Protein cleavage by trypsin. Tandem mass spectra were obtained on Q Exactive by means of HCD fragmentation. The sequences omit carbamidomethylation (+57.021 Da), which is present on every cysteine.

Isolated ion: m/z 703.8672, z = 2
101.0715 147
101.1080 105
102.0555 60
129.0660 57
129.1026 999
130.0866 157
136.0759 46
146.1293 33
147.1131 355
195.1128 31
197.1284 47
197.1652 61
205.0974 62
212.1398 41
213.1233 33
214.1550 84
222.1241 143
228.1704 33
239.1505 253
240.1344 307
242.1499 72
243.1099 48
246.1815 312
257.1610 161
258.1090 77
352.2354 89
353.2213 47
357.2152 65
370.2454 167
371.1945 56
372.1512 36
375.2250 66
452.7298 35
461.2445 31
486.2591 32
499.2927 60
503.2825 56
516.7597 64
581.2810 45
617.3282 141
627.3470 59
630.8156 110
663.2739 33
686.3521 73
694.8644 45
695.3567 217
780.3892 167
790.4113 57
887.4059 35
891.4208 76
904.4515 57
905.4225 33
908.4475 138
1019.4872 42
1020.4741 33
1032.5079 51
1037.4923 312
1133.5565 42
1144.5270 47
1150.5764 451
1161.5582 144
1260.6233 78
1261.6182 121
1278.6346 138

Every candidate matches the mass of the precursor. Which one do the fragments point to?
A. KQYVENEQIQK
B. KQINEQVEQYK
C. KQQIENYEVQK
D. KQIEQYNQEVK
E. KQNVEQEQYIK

Option D.

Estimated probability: 99%
Interpreted peaks:
y1-H2O 129.1026
y9 1150.5764
y1 147.1131
y8 1037.4923
y2 246.1815
b2-NH3 240.1344
b2-H2O 239.1505
prec-NH3^2 695.3567
b3 370.2454
y6 780.3892
b2 257.1610
y1-NH3 130.0866
immonium Q 101.0715
b9 1161.5582
y5 617.3282
y7 908.4475
y10 1278.6346
y10-NH3 1261.6182
b10^2 630.8156
a1 101.1080
b3-H2O 352.2354
QI-CO internal 214.1550
b10 1260.6233
EQ internal 258.1090
y7-NH3 891.4208
QI internal 242.1499
y3 375.2250
y3-H2O 357.2152
b8^2 516.7597
b4 499.2927
immonium E 102.0555
b5 627.3470
b7 904.4515
b6 790.4113
y4 503.2825
QIE internal 371.1945
b8 1032.5079
NQ internal 243.1099
b9-NH3 1144.5270
b3-NH3 353.2213
immonium Y 136.0759
prec-H2O^2 694.8644
b9^2 581.2810
y9-NH3 1133.5565
y8-H2O 1019.4872
NQE internal 372.1512
b7^2 452.7298
y2-H2O 228.1704
y8-NH3 1020.4741
y4-NH3 486.2591